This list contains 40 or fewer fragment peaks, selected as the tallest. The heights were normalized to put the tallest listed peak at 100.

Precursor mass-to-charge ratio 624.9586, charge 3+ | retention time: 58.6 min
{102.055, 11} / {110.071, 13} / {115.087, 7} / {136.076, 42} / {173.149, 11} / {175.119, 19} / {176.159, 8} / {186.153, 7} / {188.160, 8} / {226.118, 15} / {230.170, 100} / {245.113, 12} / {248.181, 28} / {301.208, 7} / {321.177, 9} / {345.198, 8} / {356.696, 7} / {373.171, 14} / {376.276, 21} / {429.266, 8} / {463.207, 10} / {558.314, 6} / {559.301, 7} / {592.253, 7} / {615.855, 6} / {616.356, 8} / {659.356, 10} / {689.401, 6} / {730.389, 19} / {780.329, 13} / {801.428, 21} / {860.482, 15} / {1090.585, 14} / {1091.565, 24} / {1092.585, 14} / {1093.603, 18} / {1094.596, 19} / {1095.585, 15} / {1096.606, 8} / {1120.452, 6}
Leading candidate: (tmt)-AQETAAYESTEAC(cam)GR
ID confidence: 0.99
Other possibilities: -
Modified residues: a TMT 6/10/11-plex tag on the N-terminus and carbamidomethylation on C13
Precursor mass error: +0.9 ppm
Explained intensity: 48%
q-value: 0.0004
From protein: Fc gamma binding protein (FCGBP, A0A3Q2I7S8)
Protein positions: 2335-2349
Peptide ends: one end was not made by the enzyme
Residues whose order the peaks leave open: Y7-E8, S9-T10, A12-G14
Peaks accounted for:
imm E 102.055
imm Y 136.076
y1 175.119
whole tag 230.170
b1 301.208
internal ETAA 373.171
b2 429.266
y4 463.207
b3 558.314
y5 592.253
b4 659.356
b5 730.389
y7 780.329
b6 801.428

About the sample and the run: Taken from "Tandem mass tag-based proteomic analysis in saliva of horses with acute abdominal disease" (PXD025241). Taxonomy: Equus caballus. enzyme=trypsin. Spectrometer: Q Exactive Plus.